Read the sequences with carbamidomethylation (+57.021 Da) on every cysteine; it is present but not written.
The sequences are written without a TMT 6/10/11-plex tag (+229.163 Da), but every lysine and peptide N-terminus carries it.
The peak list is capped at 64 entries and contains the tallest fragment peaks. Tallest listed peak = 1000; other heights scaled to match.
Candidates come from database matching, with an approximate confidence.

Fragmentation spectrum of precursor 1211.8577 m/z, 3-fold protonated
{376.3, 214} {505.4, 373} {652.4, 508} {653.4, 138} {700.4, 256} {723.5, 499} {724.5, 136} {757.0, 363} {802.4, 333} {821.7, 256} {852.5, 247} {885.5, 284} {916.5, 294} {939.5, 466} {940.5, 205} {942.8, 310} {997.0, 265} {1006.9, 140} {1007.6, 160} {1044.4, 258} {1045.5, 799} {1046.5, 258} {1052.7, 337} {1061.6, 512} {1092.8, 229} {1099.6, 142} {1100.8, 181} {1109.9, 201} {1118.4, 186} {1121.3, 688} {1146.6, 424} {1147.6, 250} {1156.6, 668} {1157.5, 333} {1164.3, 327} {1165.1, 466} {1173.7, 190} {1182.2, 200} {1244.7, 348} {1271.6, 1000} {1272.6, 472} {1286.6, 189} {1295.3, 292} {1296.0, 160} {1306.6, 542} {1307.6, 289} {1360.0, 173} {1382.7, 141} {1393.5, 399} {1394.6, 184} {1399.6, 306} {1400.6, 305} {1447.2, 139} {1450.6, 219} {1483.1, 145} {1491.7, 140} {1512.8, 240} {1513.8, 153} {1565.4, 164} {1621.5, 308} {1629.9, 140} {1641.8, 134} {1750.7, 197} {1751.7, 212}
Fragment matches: y1 376.3; y2 505.4; y3 652.4; y4 723.5; y5 852.5; y6 939.5; y7 1099.6; y8 1156.6; y9 1271.6; y10 1399.6; y10(2+) 700.4; y11 1512.8; y11(2+) 757.0; y12 1641.8; y13(2+) 885.5; y14(2+) 942.8; y15(2+) 1006.9; y17(2+) 1092.8; y18(2+) 1121.3; y19(2+) 1164.3; y20(2+) 1244.7; y21(2+) 1295.3; y22(2+) 1360.0; b5 802.4; b6 916.5; b7 1045.5; b8 1146.6; b9 1306.6; b10 1393.5; b11 1450.6; b13 1621.5; b14 1750.7; b16(2+) 997.0; b17(2+) 1061.6; b19(2+) 1182.2; b25(2+) 1491.7; b26(2+) 1565.4; b17-H2O(2+) 1052.7; b24-H2O(2+) 1447.2; b18(2+) or a8 1118.4; y10-NH3 or b23-H2O(2+) 1382.7; b27(2+) or y27-NH3(2+) 1629.9; y3 iso1 653.4; y4 iso1 724.5; y6 iso1 940.5; b7 iso1 1046.5; b8 iso1 1147.6; y8 iso1 1157.5; y9 iso1 1272.6; b9 iso1 1307.6; b10 iso1 1394.6; y10 iso1 1400.6; y11 iso1 1513.8; b14 iso1 1751.7
Suggested sequence: EGQEENETCSGGNENQELQDGCSEAFEK
Conf.: 0.99
Mods: only the fixed ones | Formula: C139[13C]8H227N39[15N]2O62S2 | Calculated mass: 3632.5521 Da | Precursor mass error: -0.2 ppm | Explained intensity: 88% | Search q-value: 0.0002 | Organism: Homo sapiens | Observed mass: 3632.551 Da | Residues the ladder does not order: E1-E5, G12-N13

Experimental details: Biological source: Homo sapiens. Conditions of this sample: fraction: 2. The proteins had been digested by trypsin. Precursors were fragmented using CID; instrument: Orbitrap Fusion Lumos. Fragment tolerance: 0.5 m/z.